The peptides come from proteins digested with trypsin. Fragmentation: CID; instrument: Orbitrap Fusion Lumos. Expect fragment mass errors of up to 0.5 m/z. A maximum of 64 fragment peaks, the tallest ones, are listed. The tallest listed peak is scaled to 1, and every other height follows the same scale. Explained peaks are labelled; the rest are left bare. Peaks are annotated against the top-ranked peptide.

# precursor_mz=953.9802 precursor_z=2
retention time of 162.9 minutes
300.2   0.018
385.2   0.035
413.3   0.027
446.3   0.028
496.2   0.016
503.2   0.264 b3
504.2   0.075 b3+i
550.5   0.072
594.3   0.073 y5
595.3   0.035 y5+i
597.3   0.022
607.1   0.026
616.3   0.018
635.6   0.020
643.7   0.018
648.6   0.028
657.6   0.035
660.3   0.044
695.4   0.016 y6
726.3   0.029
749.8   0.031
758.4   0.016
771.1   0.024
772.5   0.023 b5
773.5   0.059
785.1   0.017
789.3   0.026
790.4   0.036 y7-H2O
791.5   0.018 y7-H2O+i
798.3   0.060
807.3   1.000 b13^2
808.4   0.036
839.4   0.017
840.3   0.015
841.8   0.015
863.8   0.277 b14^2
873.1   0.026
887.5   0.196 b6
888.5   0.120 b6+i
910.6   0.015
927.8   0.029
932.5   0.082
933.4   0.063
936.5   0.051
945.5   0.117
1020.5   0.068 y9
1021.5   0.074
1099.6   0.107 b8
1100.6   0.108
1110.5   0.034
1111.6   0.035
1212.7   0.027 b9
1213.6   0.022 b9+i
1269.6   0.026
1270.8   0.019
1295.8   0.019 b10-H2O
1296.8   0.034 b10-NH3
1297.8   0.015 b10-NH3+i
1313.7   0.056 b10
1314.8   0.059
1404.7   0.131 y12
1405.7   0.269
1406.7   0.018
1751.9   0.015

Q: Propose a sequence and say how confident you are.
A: [TMT6plex]-TGDLRDPDLTPSDIY (0.99)

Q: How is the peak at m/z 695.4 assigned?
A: The peak at m/z 695.4 belongs to y6, i.e. the last 6 residues (TPSDIY), charge 1+.

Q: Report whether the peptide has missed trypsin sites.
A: No cut occurred after R5, so the count is 1.

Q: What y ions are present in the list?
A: y5, y6, y9 and y12.